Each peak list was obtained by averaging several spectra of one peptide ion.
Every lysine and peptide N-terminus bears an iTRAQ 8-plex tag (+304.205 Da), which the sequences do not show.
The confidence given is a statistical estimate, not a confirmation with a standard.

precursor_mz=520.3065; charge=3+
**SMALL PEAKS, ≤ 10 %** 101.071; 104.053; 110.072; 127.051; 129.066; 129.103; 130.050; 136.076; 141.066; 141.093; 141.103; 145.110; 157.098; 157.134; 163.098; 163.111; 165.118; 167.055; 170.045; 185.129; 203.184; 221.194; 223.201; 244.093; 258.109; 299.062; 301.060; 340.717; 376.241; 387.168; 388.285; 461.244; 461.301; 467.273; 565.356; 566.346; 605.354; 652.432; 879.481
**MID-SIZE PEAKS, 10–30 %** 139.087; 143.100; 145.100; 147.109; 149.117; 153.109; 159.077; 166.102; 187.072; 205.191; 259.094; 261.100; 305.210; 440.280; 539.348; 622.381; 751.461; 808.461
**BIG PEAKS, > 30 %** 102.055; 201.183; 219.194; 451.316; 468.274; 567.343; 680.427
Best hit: YVLAGEGNK
Confidence in the match: 0.99
Modifications: only the fixed ones | Elemental formula: C56[13C]14H115N17[15N]2O20 | Calculated monoisotopic mass: 1557.8976 Da | Bond coverage: 7 of 8 | Taxon: Escherichia coli | Order not fixed by the main ion series: G5-E6
Ion assignments: 567.343 b2; 468.274 b1; 680.427 b3; 451.316 y1; 102.055 E immonium; 622.381 y3; 305.210 whole tag; 187.072 int GE; 440.280 a1; 539.348 a2; 159.077 int GE-CO; 751.461 b4; 565.356 y2; 129.066 int AG; 136.076 Y immonium; 185.129 int LA; 879.481 y6; 652.432 a3; 157.134 int LA-CO; 244.093 int GEG; 101.071 int AG-CO; 258.109 int AGE; 605.354 y3-NH3

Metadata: The sample is from Escherichia coli. Method used for fragmentation: HCD.